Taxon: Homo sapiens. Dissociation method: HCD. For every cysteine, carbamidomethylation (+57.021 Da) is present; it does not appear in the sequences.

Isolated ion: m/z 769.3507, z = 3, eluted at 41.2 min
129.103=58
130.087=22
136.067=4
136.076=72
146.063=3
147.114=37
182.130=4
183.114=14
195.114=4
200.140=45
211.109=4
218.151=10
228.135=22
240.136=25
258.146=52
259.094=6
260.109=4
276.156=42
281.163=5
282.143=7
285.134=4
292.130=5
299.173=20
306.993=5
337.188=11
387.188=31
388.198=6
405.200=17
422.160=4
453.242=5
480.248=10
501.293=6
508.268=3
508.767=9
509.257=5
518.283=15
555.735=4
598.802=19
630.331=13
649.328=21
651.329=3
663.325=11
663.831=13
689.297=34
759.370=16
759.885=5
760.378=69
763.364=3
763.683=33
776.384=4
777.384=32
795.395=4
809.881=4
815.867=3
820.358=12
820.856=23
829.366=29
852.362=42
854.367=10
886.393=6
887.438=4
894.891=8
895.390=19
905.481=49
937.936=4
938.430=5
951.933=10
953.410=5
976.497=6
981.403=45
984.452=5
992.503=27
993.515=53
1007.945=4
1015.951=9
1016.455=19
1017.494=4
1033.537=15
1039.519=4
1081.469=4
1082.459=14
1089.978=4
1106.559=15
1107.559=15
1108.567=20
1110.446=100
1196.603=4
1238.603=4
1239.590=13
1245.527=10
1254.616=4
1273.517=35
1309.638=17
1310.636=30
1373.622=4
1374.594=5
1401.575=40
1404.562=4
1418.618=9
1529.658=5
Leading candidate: [Acetyl]-MTREEYEEYQKQMIEEK
Probability: 0.99
Calculated mass: 2305.0242 Da
Matched intensity: 62%
Cleavages seen: 13 of 16
Source protein: Complexin-4 (CPLX4, Q7Z7G2)
Protein positions: 40-56
Peak annotations: b(8) = 1110.446, imm Y = 136.076, y(1)-H2O = 129.103, y(2)-H2O = 258.146, y(7) = 905.481, b(7) = 981.403, y(2) = 276.156, b(6) = 852.362, b(10) = 1401.575, y(1) = 147.114, b(9) = 1273.517, b(5) = 689.297, p-NH3^3 = 763.683, y(6) = 777.384, y(3)-H2O = 387.188, b(12)^2 = 829.366, b(12)-NH3^2 = 820.856, y(1)-NH3 = 130.087, y(5) = 649.328, y(9)^2 = 598.802, b(15)^2 13C = 1016.455, y(3) = 405.200, y(6)-H2O = 759.370, y(8) = 1033.537, y(4) = 518.283, a(8) = 1082.459, y(10)^2 13C = 663.831, b(12)-H2O^2 = 820.358, y(10)^2 = 663.325, y(8)-NH3^2 = 508.767, b(15)^2 = 1015.951, b(13)^2 = 894.891, internal EE = 259.094, y(14)^2 = 938.430, b(11) = 1529.658, internal YQ = 292.130, a(7) = 953.410, y(7)^2 = 453.242, y(15)-NH3^2 = 1007.945, internal QM = 260.109, y(9) = 1196.603, internal EEY = 422.160, a(1) = 146.063, y(8)-H2O^2 = 508.268